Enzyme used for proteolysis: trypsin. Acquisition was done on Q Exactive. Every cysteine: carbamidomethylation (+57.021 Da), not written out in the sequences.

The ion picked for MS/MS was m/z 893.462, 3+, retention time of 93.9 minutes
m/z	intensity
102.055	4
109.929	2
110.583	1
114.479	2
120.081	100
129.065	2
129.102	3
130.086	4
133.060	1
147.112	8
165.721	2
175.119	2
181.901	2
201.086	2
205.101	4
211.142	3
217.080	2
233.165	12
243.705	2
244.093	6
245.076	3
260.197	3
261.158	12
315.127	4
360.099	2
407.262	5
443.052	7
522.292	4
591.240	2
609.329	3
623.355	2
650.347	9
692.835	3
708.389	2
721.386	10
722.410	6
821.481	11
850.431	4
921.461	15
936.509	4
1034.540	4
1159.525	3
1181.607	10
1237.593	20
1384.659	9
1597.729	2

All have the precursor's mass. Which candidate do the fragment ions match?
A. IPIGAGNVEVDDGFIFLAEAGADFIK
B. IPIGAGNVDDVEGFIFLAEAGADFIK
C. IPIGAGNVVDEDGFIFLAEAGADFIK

C fits best.

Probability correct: 99%
Fragment matches: 102.055: imm E, 120.081: imm F, 129.065: internal-GA, 129.102: y1-H2O, 130.086: y1-NH3, 147.112: y1, 201.086: internal-AE, 211.142: b2, 217.080: internal-DE-CO, 233.165: internal-FI-CO, 244.093: internal-GAD, 245.076: internal-DE, 260.197: y2, 261.158: internal-FI, 315.127: internal-AGAD, 360.099: internal-DED, 407.262: y3, 522.292: y4, 623.355: b7, 650.347: y6, 721.386: y7, 722.410: b8, 821.481: b9, 850.431: y8, 921.461: y9, 936.509: b10, 1034.540: y10, 1181.607: y11, 1237.593: b13, 1384.659: b14